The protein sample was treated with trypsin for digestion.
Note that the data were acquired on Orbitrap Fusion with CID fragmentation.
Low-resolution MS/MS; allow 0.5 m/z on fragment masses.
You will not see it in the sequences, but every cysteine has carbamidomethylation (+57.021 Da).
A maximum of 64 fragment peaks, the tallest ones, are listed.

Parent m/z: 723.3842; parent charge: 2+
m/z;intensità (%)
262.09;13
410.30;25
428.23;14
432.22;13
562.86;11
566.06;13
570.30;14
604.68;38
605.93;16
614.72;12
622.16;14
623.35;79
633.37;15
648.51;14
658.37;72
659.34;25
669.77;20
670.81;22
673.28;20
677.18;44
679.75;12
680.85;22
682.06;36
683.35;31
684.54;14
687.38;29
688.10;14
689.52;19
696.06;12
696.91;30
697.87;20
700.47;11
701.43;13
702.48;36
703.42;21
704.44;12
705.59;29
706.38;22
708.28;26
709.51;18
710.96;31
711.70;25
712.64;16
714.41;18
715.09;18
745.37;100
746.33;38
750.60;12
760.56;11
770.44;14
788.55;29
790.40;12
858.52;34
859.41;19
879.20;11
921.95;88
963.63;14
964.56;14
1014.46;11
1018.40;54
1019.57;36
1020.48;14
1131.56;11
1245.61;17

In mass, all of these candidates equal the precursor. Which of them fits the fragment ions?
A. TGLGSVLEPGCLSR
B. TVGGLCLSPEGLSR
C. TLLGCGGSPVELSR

TVGGLCLSPEGLSR (B). Matches (b and y ions) = 3 for A, 15 for B and 5 for C.

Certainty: 0.99
Explained peaks:
262.09  y(2) +SR
432.22  y(4) +GL
658.37  y(6) +PE
745.37  y(7) +S
858.52  y(8) +L
1018.40  y(9) +C
1131.56  y(10) +L
1245.61  y(12) +GG
623.35  y(12)²⁺
428.23  b(5)
701.43  b(7) +CL
788.55  b(8) +S
1014.46  b(10) +PE
410.30  b(5)-H2O
570.30  b(6)-H2O
683.35  b(7)-H2O
770.44  b(8)-H2O
714.41  p-H2O²⁺
659.34  y(6) M+1
684.54  b(7)-H2O M+1
746.33  y(7) M+1
859.41  y(8) M+1
1019.57  y(9) M+1